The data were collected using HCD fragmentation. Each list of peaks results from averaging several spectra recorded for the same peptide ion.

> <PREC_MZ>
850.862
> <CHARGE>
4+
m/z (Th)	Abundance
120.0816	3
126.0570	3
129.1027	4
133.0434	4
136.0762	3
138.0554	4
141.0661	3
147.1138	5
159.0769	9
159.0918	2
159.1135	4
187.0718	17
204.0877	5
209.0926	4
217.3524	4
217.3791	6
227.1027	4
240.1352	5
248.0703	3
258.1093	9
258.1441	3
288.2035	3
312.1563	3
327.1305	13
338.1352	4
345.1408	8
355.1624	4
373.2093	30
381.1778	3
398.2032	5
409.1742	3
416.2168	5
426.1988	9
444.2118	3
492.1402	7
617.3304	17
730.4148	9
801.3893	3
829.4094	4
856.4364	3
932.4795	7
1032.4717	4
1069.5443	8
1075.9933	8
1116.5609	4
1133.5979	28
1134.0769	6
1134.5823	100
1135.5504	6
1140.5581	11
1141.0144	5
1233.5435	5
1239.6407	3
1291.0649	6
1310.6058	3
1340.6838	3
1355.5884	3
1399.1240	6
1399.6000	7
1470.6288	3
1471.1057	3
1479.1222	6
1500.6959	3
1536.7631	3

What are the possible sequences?
  GEASVC(cam)SEDWESGEEFTC(cam)TVAHSDLPFPEK (confidence 99%)

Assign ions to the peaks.
120.0816 imm F; 129.1027 y1-H2O; 133.0434 imm C(cam); 147.1138 y1; 159.0769 a2; 159.0918 imm W; 187.0718 b2; 209.0926 internal PE-H2O; 227.1027 internal PE; 248.0703 internal C(cam)S; 258.1093 b3; 258.1441 y2-H2O; 327.1305 b4-H2O; 345.1408 b4; 373.2093 y3; 416.2168 a5; 426.1988 b5-H2O; 444.2118 b5; 492.1402 internal C(cam)SED; 617.3304 y5; 730.4148 y6; 801.3893 y14++; 932.4795 y8; 1032.4717 y18++; 1069.5443 y9; 1075.9933 y19++; 1140.5581 y10; 1233.5435 y21++; 1239.6407 y11; 1291.0649 y22++; 1340.6838 y12; 1355.5884 y23++; 1399.1240 y24++; 1479.1222 y25++